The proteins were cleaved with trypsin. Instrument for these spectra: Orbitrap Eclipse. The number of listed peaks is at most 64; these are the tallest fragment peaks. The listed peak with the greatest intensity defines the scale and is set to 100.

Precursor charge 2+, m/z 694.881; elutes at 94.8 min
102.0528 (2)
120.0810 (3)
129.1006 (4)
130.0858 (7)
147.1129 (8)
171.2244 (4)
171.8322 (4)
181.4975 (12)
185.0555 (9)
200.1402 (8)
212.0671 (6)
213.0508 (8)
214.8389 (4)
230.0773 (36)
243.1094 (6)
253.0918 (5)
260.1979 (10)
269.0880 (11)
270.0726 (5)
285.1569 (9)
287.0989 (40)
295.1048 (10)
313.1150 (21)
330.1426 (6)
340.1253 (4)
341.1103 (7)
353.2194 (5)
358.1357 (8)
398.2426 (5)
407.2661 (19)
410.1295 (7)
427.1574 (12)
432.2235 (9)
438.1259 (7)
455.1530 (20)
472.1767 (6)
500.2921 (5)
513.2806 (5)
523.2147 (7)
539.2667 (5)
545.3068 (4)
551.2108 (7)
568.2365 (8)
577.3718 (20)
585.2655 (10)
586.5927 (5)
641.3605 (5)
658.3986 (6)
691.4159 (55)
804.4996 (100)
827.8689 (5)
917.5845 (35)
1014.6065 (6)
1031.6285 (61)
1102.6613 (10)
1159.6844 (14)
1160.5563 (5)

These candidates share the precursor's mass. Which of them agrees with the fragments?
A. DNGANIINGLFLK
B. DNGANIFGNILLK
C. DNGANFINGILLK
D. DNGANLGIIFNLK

Choice A (DNGANIINGLFLK).

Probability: 99%
Ion assignments: y7 (804.4996), y9 (1031.6285), y6 (691.4159), b3 (287.0989), b2 (230.0773), y8 (917.5845), b5-NH3 (455.1530), y5 (577.3718), y3 (407.2661), y11 (1159.6844), b3-H2O (269.0880), y2 (260.1979), y10 (1102.6613), b6 (585.2655), internal ING (285.1569), internal NGLF (432.2235), y1 (147.1129), b4 (358.1357), b2-NH3 (213.0508), b6-NH3 (568.2365), b4-NH3 (341.1103), y1-NH3 (130.0858), internal NGA (243.1094), y9-NH3 (1014.6065), b5 (472.1767), b2-H2O (212.0671), a4 (330.1426), b3-NH3 (270.0726), internal IING (398.2426), b4-H2O (340.1253), imm. F (120.0810)